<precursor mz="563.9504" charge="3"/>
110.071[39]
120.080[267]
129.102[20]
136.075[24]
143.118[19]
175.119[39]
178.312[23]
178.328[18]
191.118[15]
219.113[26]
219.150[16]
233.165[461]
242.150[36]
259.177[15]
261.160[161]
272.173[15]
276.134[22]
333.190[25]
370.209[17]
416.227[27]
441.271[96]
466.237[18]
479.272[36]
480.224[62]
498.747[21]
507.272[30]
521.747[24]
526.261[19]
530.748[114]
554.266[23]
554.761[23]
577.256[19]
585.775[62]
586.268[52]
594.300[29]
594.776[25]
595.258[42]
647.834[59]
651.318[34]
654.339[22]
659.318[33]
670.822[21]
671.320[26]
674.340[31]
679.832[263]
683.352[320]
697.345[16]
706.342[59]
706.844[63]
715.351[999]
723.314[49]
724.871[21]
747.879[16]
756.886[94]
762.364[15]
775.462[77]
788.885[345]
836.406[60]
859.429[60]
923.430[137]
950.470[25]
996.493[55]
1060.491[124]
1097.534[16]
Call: LFAGLQHSLQDM[Oxidation]GTR 0.99
Chemical formula: C72H116N22O23S
Error: -0.6 ppm
Backbone bonds with an ion: 13 of 14
Measured neutral mass: 1688.829 Da
Cleavage: one end was not made by the enzyme
Order taken from the database: G13-T14
Ion assignments:
110.071[39] (immonium H)
120.080[267] (immonium F)
129.102[20] (?)
136.075[24] (?)
143.118[19] (?)
175.119[39] (y1)
178.312[23] (?)
178.328[18] (?)
191.118[15] (internal FA-CO)
219.113[26] (internal FA)
219.150[16] (?)
233.165[461] (a2)
242.150[36] (internal LQ)
259.177[15] (?)
261.160[161] (b2)
272.173[15] (?)
276.134[22] (internal FAG)
333.190[25] (y3)
370.209[17] (internal AGLQ)
416.227[27] (y4-CH4SO)
441.271[96] (?)
466.237[18] (?)
479.272[36] (?)
480.224[62] (y4)
498.747[21] (y9-CH4SO++)
507.272[30] (?)
521.747[24] (y9-H2O++)
526.261[19] (y14+++)
530.748[114] (y9++)
554.266[23] (?)
554.761[23] (?)
577.256[19] (?)
585.775[62] (y10-H2O++)
586.268[52] (y10-NH3++)
594.300[29] (?)
594.776[25] (y10++)
595.258[42] (y5)
647.834[59] (y12-CH4SO++)
651.318[34] (y11++)
654.339[22] (?)
659.318[33] (y6-CH4SO)
670.822[21] (b12-NH3++)
671.320[26] (y12-NH3++)
674.340[31] (?)
679.832[263] (y12++)
683.352[320] (y13-CH4SO++)
697.345[16] (?)
706.342[59] (y13-H2O++)
706.844[63] (y13-NH3++)
715.351[999] (y13++)
723.314[49] (y6)
724.871[21] (?)
747.879[16] (?)
756.886[94] (y14-CH4SO++)
762.364[15] (?)
775.462[77] (?)
788.885[345] (y14++)
836.406[60] (y7)
859.429[60] (y8-CH4SO)
923.430[137] (y8)
950.470[25] (?)
996.493[55] (y9-CH4SO)
1060.491[124] (y9)
1097.534[16] (?)

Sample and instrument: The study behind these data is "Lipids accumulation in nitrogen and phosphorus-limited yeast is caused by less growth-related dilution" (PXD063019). The study's record names Yarrowia lipolytica and Rhodotorula toruloides. Recorded for this sample: strain: IFO0880; material: cells; method: label-free data-dependent acquisition, Orbitrap Fusion Lumos. The proteins had been digested by trypsin. Fragmentation was carried out by HCD.